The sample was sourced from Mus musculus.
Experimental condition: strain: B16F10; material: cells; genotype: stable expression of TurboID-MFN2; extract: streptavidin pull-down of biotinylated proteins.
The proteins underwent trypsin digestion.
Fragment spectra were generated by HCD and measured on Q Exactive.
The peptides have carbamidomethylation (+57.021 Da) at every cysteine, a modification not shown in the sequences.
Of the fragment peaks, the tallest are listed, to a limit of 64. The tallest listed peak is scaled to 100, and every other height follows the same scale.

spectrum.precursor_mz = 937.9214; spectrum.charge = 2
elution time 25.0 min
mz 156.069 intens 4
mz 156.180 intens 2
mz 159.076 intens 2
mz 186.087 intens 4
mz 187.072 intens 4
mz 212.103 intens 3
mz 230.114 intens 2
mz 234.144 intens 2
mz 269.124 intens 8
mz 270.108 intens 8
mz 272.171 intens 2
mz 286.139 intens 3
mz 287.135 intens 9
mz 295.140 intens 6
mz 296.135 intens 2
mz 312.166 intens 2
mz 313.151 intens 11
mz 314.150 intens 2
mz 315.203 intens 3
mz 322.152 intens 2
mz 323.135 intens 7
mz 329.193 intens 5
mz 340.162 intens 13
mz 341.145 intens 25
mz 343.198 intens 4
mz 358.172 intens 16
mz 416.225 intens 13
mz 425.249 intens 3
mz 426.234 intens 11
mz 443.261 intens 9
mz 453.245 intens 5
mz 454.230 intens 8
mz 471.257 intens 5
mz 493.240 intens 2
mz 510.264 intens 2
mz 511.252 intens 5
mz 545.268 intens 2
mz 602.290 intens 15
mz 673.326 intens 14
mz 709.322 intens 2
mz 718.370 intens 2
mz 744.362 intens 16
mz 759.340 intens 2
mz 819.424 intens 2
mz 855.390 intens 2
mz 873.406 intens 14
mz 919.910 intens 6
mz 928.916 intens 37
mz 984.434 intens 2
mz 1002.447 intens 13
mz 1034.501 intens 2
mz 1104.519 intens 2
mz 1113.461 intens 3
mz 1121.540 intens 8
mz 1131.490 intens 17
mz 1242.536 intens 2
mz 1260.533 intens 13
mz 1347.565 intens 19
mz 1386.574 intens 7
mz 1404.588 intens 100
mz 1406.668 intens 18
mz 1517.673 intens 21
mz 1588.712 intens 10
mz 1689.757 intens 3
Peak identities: y2 272.17 | y3 329.19 | y4 416.23 | y5 545.27 | y6 602.29 | y7 673.33 | y12 1260.53 | y13 1347.57 | y14 1404.59 | y15 1517.67 | y15++ 759.34 | y16 1588.71 | y17 1689.76 | b2 186.09 | b3 287.14 | b4 358.17 | b5 471.26 | b10 1002.45 | b11 1131.49 | y3-NH3 312.17 | y14-H2O 1386.57 | b3-H2O 269.12 | b3-NH3 270.11 | b4-H2O 340.16 | b4-NH3 341.15 | b5-H2O 453.25 | b5-NH3 454.23 | b6-H2O 510.26 | b6-NH3 511.25 | b9-H2O 855.39 | b10-H2O 984.43 | b11-H2O 1113.46 | a5 443.26 | prec-H2O++ 928.92 | int(GT) 159.08 | int(GE) 187.07 | int(GTA-H2O) 212.10 | int(GTA) 230.11 | int(GTAI) 343.20
Matches: {"QGTAIGSEEEEAAGESGPR": "firm, 99%"}
PTMs: none; Elemental formula: C74H119N23O34; Calculated monoisotopic mass: 1873.8290 Da; Organism: Mus musculus